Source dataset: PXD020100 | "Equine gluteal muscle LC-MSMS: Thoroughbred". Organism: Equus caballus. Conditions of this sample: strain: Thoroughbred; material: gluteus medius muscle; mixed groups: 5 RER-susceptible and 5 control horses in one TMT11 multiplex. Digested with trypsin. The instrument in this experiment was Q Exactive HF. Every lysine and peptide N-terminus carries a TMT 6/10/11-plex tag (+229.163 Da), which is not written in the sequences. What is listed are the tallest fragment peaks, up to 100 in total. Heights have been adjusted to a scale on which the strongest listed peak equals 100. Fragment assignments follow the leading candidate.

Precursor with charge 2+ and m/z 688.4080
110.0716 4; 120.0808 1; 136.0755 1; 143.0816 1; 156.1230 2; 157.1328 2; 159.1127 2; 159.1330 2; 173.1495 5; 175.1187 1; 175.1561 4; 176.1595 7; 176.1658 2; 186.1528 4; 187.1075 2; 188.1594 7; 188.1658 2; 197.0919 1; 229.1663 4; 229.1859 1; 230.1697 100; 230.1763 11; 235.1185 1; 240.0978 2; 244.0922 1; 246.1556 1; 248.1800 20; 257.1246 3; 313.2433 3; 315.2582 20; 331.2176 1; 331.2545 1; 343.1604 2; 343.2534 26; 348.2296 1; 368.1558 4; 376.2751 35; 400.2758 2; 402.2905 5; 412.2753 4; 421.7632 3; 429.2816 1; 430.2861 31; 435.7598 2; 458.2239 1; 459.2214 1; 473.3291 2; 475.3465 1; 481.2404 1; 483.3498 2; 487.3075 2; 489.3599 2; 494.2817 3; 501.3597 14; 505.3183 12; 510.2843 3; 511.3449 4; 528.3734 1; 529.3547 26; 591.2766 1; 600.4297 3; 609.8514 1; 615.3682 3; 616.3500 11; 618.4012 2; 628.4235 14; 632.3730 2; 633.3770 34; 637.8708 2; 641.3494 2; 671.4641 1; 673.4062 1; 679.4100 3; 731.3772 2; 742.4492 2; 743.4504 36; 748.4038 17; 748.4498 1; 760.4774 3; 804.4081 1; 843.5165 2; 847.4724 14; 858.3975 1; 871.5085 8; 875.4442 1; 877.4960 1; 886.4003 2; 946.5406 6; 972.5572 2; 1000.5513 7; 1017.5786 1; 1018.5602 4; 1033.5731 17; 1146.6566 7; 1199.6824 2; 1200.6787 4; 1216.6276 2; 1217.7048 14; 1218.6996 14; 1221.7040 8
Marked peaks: 376.28 (y1 +K); 505.32 (y2 +E); 633.38 (y3 +Q); 748.40 (y4 +D); 847.47 (y5 +V); 946.54 (y6 +V); 1033.57 (y7 +S); 343.25 (b1 +L); 430.29 (b2 +S); 529.35 (b3 +V); 628.42 (b4 +V); 743.45 (b5 +D); 871.51 (b6 +Q); 1000.55 (b7 +E); 487.31 (y2-H2O); 615.37 (y3-H2O); 616.35 (y3-NH3); 731.38 (y4-NH3); 412.28 (b2-H2O); 511.34 (b3-H2O); 315.26 (a1); 402.29 (a2); 501.36 (a3); 600.43 (a4); 843.52 (a6); 972.56 (a7); 679.41 (prec-H2O 2+); 159.11 (int(SV-CO)); 187.11 (int(SV)); 244.09 (int(DQ)); 343.16 (int(VDQ)); 230.17 (intact tag)
Top candidate: LSVVDQEK [99%]
Modifications: only the fixed ones
Calculated monoisotopic mass: 1374.8124 Da
Precursor mass error: -8.0 ppm
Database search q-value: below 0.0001
Protein's organism: Equus caballus
Measured neutral mass: 1374.801 Da
Stretches of unproven order: none